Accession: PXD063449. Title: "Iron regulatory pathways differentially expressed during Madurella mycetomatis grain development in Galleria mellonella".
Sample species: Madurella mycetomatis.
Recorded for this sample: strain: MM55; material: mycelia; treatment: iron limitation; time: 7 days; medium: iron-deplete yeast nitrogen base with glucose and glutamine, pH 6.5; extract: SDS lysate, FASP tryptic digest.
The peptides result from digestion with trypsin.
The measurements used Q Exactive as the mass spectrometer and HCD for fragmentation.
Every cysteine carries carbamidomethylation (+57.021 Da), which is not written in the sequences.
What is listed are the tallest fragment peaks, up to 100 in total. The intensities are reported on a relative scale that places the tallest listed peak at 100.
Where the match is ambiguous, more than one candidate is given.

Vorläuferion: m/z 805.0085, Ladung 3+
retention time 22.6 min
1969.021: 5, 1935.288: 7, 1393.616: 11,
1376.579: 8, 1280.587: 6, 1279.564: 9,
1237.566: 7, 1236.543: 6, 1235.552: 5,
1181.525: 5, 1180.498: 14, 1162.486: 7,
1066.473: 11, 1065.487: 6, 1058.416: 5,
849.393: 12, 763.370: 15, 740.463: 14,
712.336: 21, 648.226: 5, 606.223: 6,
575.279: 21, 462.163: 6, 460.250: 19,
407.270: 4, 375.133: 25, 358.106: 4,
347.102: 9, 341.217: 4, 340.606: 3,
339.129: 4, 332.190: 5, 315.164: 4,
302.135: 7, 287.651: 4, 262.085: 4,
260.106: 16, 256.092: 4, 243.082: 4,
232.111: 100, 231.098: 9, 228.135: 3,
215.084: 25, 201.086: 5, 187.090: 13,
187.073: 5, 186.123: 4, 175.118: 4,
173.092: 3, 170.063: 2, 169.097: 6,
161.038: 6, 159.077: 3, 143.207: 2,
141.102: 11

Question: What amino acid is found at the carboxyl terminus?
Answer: Lysine [K].

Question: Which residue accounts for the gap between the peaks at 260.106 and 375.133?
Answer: The interval measures 115.027 and matches aspartate (D), residue mass 115.027.

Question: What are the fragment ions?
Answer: 332.190 -> y3 +NAK, 460.250 -> y5 +GA, 575.279 -> y6 +N(+0.98), 712.336 -> y7 +H, 849.393 -> y8 +H, 1180.498 -> y11 +DSE, 1279.564 -> y12 +V, 1393.616 -> y13 +N, 260.106 -> b2 +CV, 375.133 -> b3 +D, 315.164 -> y3-NH3, 1162.486 -> y11-H2O, 1376.579 -> y13-NH3, 232.111 -> a2, 159.077 -> int. DA-CO, 173.092 -> int. EA-CO, 187.073 -> int. DA, 201.086 -> int. EA, 228.135 -> int. LN, 231.098 -> int. TE, 262.085 -> int. CT, 302.135 -> int. TEA, 347.102 -> int. DAC, 462.163 -> int. ACTE

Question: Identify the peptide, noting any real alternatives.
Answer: CVDACTEALNVDSEHHN(+0.98)GANAK [secure]

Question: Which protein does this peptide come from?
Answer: Heat shock protein sti1 (MMYC01_203500, A0A175W6P7), residues 482 to 503.